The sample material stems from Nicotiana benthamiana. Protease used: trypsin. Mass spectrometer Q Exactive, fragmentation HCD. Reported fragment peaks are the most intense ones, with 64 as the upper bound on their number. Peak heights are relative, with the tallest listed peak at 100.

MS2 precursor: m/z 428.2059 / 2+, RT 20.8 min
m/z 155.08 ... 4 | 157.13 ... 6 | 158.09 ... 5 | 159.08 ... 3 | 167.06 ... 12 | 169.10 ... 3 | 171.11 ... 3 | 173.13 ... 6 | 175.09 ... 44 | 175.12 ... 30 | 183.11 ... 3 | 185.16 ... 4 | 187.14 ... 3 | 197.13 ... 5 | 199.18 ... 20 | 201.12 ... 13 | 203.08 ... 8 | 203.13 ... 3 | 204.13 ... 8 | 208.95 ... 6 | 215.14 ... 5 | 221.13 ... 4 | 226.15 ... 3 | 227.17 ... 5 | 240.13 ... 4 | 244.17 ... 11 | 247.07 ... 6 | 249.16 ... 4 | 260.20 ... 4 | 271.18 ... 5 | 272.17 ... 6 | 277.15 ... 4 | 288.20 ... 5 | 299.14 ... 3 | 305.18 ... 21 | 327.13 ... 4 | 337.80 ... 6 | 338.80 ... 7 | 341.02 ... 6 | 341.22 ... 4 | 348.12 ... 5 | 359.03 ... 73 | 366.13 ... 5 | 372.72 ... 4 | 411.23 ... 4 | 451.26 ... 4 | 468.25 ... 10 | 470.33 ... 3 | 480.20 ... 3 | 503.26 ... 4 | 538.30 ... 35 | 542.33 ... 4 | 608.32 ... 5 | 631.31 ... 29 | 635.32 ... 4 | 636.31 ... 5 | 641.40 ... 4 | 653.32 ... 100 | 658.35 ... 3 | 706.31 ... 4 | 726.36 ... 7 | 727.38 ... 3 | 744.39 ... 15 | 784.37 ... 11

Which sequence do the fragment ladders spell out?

The precursor ion at m/z 428.2059 carries charge 2+, so its neutral mass is 854.397 Da.

Start at 19.018 (water plus a proton) and follow the y series from the C-terminus:
y1 175.12: +156.10 = R
y2 288.20: +113.08 = L/I
y3 451.26: +163.06 = Y
y4 538.30: +87.04 = S
y5 653.32: +115.02 = D
y6 784.37: +131.05 = M
Remainder from the last y ion to MH+: 71.03 = A

So the match is AMDSYLR, and its mass works out to 854.396 Da. These steps cannot tell L from I.

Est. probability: 0.99
Marked peaks: 158.09 (y1-NH3); 175.09 (a2); 175.12 (y1); 203.08 (b2); 271.18 (y2-NH3); 288.20 (y2); 348.12 (int(DSY-H2O)); 366.13 (int(DSY)); 451.26 (y3); 538.30 (y4); 635.32 (y5-H2O); 653.32 (y5); 784.37 (y6)